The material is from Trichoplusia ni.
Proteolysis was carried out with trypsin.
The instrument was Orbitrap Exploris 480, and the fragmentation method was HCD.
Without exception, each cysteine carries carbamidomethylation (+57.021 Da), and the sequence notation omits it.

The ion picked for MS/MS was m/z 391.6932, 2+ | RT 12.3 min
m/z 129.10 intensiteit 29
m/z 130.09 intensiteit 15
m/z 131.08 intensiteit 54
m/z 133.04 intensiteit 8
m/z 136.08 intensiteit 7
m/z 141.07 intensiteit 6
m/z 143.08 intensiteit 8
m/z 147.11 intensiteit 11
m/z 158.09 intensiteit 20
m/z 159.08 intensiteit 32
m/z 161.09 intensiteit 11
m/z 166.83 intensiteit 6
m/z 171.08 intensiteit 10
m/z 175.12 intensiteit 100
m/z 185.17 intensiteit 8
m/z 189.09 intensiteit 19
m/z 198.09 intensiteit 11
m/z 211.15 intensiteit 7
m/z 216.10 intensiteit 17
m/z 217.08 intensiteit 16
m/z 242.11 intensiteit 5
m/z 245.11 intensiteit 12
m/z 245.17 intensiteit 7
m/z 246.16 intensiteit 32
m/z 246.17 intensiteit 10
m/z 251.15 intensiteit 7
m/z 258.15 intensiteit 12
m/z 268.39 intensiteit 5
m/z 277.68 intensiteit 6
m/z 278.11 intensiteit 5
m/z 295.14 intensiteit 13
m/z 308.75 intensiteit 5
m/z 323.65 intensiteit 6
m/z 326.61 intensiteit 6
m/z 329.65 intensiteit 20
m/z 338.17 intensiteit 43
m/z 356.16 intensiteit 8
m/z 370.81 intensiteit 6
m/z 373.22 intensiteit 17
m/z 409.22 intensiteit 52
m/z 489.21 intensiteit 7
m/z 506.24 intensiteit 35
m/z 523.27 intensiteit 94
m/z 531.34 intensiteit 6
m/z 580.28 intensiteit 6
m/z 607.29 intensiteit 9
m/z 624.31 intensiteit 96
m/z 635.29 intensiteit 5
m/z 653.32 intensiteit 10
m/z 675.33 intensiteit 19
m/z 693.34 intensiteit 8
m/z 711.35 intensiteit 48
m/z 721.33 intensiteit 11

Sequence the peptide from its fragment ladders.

For the precursor at m/z 391.6932 in charge state 2+, the neutral mass is 781.372 Da.

Reading the y ions from the C-terminus, with water plus a proton (19.018) as the start:
y1 175.12: +156.10 = R
y2 246.16: +71.04 = A
y3 409.22: +163.06 = Y
y4 523.27: +114.05 = N
y5 624.31: +101.04 = T
y6 711.35: +87.04 = S
Final y -> MH+: 71.03 = A

Answer: the peptide is ASTNYAR, with calculated mass 781.372 Da.

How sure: confident
Fragment assignments:
mz,ion
175.12,y1
246.16,y2
409.22,y3
523.27,y4
624.31,y5
711.35,y6
159.08,b2
158.09,y1-NH3
506.24,y4-NH3
607.29,y5-NH3
693.34,y6-H2O
141.07,b2-H2O
242.11,b3-H2O
356.16,b4-H2O
131.08,a2
161.09,int ST-CO
171.08,int ST-H2O
189.09,int ST
198.09,int TN-H2O
216.10,int TN
278.11,int NY
136.08,immonium Y